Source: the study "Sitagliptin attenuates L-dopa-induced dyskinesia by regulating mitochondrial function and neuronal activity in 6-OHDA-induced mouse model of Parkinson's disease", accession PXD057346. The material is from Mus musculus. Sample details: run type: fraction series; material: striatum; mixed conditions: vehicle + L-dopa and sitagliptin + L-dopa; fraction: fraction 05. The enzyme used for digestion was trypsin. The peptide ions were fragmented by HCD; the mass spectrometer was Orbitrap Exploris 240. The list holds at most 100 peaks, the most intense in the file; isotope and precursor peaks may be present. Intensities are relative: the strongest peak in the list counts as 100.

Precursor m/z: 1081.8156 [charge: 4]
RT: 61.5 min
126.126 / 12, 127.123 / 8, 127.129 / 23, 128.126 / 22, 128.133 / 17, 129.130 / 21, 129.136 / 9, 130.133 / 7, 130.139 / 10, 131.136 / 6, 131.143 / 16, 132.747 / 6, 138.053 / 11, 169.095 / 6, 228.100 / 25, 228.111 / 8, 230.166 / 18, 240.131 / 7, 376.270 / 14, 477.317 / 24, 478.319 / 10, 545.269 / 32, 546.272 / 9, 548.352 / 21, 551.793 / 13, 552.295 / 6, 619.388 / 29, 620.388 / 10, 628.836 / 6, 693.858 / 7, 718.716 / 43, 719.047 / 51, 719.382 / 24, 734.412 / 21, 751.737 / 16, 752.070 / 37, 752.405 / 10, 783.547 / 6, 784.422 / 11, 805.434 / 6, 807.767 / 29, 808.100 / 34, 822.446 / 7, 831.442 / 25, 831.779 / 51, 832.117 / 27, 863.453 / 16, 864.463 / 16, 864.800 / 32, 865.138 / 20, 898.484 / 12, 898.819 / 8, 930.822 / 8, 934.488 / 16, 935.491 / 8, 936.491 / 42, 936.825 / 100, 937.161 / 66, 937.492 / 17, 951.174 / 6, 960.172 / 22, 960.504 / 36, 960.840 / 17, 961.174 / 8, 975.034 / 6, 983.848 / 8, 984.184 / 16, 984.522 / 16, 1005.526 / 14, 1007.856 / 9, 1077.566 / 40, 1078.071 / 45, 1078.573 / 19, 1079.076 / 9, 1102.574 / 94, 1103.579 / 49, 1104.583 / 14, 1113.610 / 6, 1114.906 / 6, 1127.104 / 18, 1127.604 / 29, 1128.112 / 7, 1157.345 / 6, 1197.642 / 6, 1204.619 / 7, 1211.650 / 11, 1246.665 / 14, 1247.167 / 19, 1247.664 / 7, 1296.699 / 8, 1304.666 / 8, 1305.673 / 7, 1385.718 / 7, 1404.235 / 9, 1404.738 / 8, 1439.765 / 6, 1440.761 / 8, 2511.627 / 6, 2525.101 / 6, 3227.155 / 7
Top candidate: [+229.1629]-AEDGPAK[+229.1629]EEPK[+229.1629]QADVPAAVTDAAATTPAAEDAATK[+229.1629] (confidence 0.99)
Modifications: a TMT 6/10/11-plex tag on the N-terminus, a TMT 6/10/11-plex tag on K7, a TMT 6/10/11-plex tag on K11 and a TMT 6/10/11-plex tag on K35; Elemental formula: C175[13C]16H311N43[15N]4O65; Mass error: -12.9 ppm; Matched intensity: 85%; Bond coverage: 20 of 34; Protein: Neuromodulin (Gap43, P06837); Location: 147-181; Taxon: Mus musculus; Measured neutral mass: 4323.233 Da
Peaks accounted for: 126.126: tag reporter; 127.123: tag reporter; 127.129: tag reporter; 128.126: tag reporter; 128.133: tag reporter; 129.130: tag reporter; 129.136: tag reporter; 130.133: tag reporter; 130.139: tag reporter; 131.136: tag reporter; 131.143: tag reporter; 169.095: internal PA; 230.166: whole tag; 240.131: internal PAA; 376.270: y(1); 477.317: y(2); 478.319: y(2) 13C; 545.269: b(3); 546.272: b(3) 13C; 548.352: y(3); 551.793: y(9)++; 552.295: y(9)++ 13C; 619.388: y(4); 620.388: y(4) 13C; 628.836: b(8)++; 718.716: b(14)+++; 719.047: b(14)+++ 13C; 719.382: b(14)+++ 13C2; 734.412: y(5); 751.737: b(15)+++; 752.070: b(15)+++ 13C; 752.405: b(15)+++ 13C2; 807.767: b(17)+++; 808.100: b(17)+++ 13C; 831.442: b(18)+++; 831.779: b(18)+++ 13C; 832.117: b(18)+++ 13C2; 863.453: y(6); 864.463: y(6) 13C; 934.488: y(7); 935.491: y(7) 13C; 936.491: b(21)+++; 936.825: b(21)+++ 13C; 937.161: b(21)+++ 13C2; 937.492: b(21)+++ 13C3; 960.172: b(22)+++; 960.504: b(22)+++ 13C; 960.840: b(22)+++ 13C2; 961.174: b(22)+++ 13C3; 983.848: b(23)+++; 984.184: b(23)+++ 13C; 984.522: b(23)+++ 13C2; 1005.526: y(8); 1077.566: b(14)++; 1078.071: b(14)++ 13C; 1078.573: b(14)++ 13C2; 1079.076: b(14)++ 13C3; 1102.574: y(9); 1103.579: y(9) 13C; 1104.583: y(9) 13C2; 1127.104: b(15)++; 1127.604: b(15)++ 13C; 1128.112: b(15)++ 13C2; 1246.665: b(18)++; 1247.167: b(18)++ 13C; 1247.664: b(18)++ 13C2; 1304.666: y(11); 1305.673: y(11) 13C; 1385.718: b(9); 1404.235: b(21)++; 1404.738: b(21)++ 13C; 1439.765: b(22)++